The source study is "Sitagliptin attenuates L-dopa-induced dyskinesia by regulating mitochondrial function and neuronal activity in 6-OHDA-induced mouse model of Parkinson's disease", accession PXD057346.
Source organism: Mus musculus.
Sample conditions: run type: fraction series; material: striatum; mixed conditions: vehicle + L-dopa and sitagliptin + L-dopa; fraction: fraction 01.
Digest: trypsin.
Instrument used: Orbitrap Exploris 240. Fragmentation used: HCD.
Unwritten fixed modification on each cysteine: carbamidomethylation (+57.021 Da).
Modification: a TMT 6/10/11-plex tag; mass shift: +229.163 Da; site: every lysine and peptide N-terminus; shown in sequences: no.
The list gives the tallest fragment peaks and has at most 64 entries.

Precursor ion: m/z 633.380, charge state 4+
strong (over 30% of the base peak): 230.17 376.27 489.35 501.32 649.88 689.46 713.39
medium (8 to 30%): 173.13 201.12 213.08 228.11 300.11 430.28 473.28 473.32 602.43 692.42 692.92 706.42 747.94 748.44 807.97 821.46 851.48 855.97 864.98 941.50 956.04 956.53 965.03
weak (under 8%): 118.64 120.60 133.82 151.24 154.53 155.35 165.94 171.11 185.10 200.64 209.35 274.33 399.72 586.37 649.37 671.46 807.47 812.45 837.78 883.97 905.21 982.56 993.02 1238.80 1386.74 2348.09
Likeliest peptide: SLAPDLDKITESLSLLK (prob. 0.99)
Modified residues: only the fixed ones | Matched intensity: 78% | Cleavages seen: 12 of 16 | Observed mass: 2529.491 Da | Termini: one end was not made by the enzyme
Peaks accounted for: internal SL-CO 173.13 | internal SL 201.12 | internal PD 213.08 | whole tag 230.17 | y1 376.27 | b2 430.28 | internal DK 473.28 | a3 473.32 | y2 489.35 | b3 501.32 | internal LDK 586.37 | y3 602.43 | b8 2+ 649.88 | y4 689.46 | b9 2+ 706.42 | b5 713.39 | b10-H2O 2+ 747.94 | b10-H2O 2+ iso1 748.44 | b11-H2O 2+ 812.45 | b11 2+ 821.46 | b12-H2O 2+ 855.97 | b12 2+ 864.98 | b7 941.50 | b14-H2O 2+ 956.04 | b14-H2O 2+ iso1 956.53 | b14 2+ 965.03